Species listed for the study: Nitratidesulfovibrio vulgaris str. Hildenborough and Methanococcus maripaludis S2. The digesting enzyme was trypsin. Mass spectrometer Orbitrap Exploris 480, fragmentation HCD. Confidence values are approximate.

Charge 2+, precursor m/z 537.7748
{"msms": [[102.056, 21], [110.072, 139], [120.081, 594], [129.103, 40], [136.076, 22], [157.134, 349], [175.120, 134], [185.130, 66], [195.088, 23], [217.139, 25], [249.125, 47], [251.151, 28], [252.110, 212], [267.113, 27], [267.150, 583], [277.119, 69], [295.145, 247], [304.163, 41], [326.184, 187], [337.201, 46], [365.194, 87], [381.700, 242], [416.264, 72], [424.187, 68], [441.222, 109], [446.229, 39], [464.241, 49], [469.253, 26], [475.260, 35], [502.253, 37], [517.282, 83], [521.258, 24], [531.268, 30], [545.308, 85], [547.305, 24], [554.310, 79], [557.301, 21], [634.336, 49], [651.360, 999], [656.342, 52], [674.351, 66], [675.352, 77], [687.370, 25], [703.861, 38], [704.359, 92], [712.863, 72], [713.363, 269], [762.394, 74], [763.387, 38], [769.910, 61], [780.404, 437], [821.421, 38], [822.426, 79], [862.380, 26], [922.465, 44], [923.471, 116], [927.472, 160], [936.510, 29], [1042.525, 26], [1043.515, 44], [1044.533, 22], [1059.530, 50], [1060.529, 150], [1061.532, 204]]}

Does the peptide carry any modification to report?
No, none.

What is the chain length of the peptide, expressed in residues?
Peptide length = 8 residues.

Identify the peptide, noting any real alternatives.
FFEPLHER, probability 99%

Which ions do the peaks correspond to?
175.12 is y1, 304.16 is y2, 441.22 is y3, 554.31 is y4, 651.36 is y5, 326.18 is y5++, 780.40 is y6, 927.47 is y7, 464.24 is y7++, 295.15 is b2, 424.19 is b3, 634.34 is y5-NH3, 762.39 is y6-H2O, 381.70 is y6-H2O++, 267.15 is a2, 249.13 is internal-FE-CO, 251.15 is internal-LH, 277.12 is internal-FE, 102.06 is imm E, 110.07 is imm H, 120.08 is imm F
Probable co-eluting peptide: ALGGHIHTFEEGLAR [z=3] - 185.13 is b2, 416.26 is y4, 545.31 is y5, 674.35 is y6, 821.42 is y7, 922.47 is y8, 1059.53 is y9